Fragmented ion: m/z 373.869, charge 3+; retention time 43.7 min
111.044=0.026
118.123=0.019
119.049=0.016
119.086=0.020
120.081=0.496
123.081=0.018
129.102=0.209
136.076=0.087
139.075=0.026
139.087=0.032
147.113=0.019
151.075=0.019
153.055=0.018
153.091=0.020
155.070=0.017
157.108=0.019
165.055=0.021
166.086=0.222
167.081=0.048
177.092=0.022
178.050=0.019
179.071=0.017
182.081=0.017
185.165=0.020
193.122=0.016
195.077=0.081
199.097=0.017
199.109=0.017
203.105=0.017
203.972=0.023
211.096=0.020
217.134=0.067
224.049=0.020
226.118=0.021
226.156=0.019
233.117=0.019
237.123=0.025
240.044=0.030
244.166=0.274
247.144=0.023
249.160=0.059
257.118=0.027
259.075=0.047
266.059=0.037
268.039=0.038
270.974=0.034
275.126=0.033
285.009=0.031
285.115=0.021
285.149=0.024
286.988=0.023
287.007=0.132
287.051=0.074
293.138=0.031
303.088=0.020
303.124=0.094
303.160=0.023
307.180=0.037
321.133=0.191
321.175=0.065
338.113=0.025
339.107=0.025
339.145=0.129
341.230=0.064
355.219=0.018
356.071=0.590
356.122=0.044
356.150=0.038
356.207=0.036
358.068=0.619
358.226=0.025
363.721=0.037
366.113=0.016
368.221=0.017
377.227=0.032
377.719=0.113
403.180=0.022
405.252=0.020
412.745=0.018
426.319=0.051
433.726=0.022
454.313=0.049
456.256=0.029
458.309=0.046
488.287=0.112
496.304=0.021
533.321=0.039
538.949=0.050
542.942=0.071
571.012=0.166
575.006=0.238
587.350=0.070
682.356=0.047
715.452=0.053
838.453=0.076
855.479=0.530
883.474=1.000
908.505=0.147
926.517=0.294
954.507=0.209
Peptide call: RQAREIEAF, probability 0.98
Modified residues: none | Calculated monoisotopic mass: 1118.5833 Da | Explained intensity: 36% | Bond coverage: 5 of 8 | Protein match: Serine/threonine-protein kinase TAO1 (TAOK1, Q7L7X3) | Residues: 870-878 | Organism: Homo sapiens | Neutral mass: 1118.585 Da | Order not fixed by the main ion series: R1-A3, R4-E5
Matched peaks:
120.081: immonium F
166.086: y1
237.123: y2
321.175: b5 2+
356.207: b3
377.719: b6 2+
433.726: b7-NH3 2+
855.479: a7
883.474: b7
926.517: a8
954.507: b8

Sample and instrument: The material is from Homo sapiens. The sample: material: primary tumor tissue (colon); clinical group: mucinous adenocarcinoma; extract: HLA class I peptides (W6/32 immunoprecipitation). No protease digestion was performed before the peptides were measured. Tandem mass spectra were obtained on Orbitrap Ascend.